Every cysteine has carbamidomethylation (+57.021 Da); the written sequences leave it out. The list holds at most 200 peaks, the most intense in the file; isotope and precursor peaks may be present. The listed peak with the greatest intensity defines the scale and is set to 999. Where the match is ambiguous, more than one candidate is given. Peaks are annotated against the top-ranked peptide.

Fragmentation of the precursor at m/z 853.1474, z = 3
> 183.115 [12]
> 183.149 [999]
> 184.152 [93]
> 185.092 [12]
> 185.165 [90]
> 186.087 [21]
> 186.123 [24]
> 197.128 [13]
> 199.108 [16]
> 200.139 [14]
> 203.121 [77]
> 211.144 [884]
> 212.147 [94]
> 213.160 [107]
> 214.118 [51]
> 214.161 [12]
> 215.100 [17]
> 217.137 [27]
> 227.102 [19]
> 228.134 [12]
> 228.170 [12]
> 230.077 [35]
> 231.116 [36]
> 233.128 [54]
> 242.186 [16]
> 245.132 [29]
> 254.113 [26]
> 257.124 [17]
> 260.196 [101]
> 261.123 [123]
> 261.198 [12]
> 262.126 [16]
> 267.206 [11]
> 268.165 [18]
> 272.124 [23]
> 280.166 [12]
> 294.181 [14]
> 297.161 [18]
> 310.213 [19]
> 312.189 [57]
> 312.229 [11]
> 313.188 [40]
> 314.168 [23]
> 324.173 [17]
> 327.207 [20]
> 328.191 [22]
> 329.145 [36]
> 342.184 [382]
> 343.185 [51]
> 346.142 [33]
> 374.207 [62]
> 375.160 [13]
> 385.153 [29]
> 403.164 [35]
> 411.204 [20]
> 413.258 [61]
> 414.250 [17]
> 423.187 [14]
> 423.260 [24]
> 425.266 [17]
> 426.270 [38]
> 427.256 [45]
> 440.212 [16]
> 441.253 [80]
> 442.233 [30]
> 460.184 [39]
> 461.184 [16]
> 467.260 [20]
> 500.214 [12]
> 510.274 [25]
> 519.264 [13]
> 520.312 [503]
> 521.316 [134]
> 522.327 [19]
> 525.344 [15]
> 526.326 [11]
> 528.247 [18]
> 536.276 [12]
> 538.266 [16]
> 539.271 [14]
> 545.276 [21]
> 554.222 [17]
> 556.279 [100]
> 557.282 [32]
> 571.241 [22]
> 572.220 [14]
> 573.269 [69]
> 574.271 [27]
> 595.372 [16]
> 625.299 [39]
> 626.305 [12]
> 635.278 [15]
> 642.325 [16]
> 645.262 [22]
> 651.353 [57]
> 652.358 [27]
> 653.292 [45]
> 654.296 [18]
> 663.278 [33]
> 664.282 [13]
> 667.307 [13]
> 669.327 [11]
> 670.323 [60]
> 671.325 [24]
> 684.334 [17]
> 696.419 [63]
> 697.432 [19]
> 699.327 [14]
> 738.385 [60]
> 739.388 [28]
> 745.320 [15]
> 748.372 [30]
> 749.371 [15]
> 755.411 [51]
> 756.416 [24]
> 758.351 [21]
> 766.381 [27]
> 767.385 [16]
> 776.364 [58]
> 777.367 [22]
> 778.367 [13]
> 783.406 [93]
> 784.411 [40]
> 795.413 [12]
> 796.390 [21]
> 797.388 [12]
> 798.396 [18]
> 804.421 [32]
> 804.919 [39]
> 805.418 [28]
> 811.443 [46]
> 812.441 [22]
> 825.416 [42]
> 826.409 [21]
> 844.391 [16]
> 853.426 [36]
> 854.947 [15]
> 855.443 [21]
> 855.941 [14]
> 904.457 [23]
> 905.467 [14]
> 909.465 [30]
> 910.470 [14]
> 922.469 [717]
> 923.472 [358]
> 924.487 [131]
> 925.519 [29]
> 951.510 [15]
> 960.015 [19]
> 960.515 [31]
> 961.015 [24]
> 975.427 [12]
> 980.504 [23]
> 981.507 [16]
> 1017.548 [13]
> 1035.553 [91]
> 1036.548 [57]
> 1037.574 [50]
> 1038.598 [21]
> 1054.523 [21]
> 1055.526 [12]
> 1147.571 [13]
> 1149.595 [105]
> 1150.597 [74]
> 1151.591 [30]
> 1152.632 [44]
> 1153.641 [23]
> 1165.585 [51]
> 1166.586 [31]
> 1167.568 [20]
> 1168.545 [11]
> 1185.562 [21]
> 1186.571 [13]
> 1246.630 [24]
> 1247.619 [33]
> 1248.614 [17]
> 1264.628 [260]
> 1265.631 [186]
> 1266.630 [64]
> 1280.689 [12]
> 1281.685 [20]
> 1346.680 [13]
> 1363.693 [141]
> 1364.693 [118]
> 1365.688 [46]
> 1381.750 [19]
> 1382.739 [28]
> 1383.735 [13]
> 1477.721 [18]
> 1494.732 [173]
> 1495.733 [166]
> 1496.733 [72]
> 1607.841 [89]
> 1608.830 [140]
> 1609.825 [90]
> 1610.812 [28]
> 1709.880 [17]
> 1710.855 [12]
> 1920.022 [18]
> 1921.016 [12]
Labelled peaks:
ion	m/z
y3	425.27
y5	595.37
y6	696.42
y7	811.44
y10	1152.63
y11	1281.69
y12	1382.74
y14	1608.83
y14(2+)	804.92
y15	1709.88
y15(2+)	855.44
y17	1920.02
y17(2+)	960.52
b2	213.16
b3	312.23
b4	426.27
b5	525.34
y13-NH3	1494.73
y14-NH3(2+)	796.39
y17-H2O(2+)	951.51
a2	185.17
b2 iso1	214.16
y14(2+) iso1	805.42
y7 iso1	812.44
y15(2+) iso1	855.94
y17(2+) iso1	961.02
y10 iso1	1153.64
y12 iso1	1383.74
y13-NH3 iso1	1495.73
y13-NH3 iso2	1496.73
y14 iso1	1609.83
y17 iso1	1921.02
Possible identities: {"VLVNVLPLTPETQ[+0.9840]DIIDTGLLHR": 0.55}

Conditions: Biological source: Cupriavidus metallidurans CH34. Sample details: medium: Tris-buffered mineral salt medium with sodium gluconate. The proteins were cleaved with trypsin. For these measurements the instrument was Orbitrap Exploris 480 and fragmentation was done by HCD.